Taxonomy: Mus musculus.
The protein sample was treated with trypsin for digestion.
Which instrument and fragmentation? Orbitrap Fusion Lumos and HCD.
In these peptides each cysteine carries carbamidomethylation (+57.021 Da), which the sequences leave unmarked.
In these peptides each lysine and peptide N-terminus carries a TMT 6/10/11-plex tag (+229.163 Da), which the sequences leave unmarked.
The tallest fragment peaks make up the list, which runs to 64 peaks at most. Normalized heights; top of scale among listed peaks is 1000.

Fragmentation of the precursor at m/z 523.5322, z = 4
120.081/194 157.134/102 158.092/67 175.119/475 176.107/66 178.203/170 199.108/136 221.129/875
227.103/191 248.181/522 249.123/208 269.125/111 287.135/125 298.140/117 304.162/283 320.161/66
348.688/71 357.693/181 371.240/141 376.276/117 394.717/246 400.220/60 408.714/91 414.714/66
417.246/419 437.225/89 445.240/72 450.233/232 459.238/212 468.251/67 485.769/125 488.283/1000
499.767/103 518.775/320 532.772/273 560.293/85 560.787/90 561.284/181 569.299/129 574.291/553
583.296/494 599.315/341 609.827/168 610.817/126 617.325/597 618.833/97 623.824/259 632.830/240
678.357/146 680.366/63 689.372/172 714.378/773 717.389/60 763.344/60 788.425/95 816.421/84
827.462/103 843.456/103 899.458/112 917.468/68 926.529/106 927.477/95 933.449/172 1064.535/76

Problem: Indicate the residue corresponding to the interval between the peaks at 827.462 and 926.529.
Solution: The spacing of 99.067 matches valine (V), whose residue mass is 99.068.

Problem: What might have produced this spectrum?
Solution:
#1 TFAYTNHTVLPEALER (confidence 99%)

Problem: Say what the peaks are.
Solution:
ion	m/z
imm. F	120.081
y1-NH3	158.092
y1	175.119
int(PE-CO)	199.108
int(PE)	227.103
y2-NH3	287.135
int(PEA)	298.140
y2	304.162
y6-H2O++	348.688
y6++	357.693
y3-NH3	400.220
y3	417.246
y4	488.283
b7++	532.772
b8-H2O++	574.291
b8++	583.296
y5-H2O	599.315
y5	617.325
b9-H2O++	623.824
b9++	632.830
b10-H2O++	680.366
b10++	689.372
y6	714.378
y7	827.462
y8	926.529
b6	927.477
b7	1064.535

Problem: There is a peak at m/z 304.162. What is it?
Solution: The peak at m/z 304.162 comes from y2, that is, the last 2 residues (ER), charge 1+.

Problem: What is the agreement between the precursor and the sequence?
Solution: The mass error is -0.1 ppm, as the calculated m/z is 523.5323.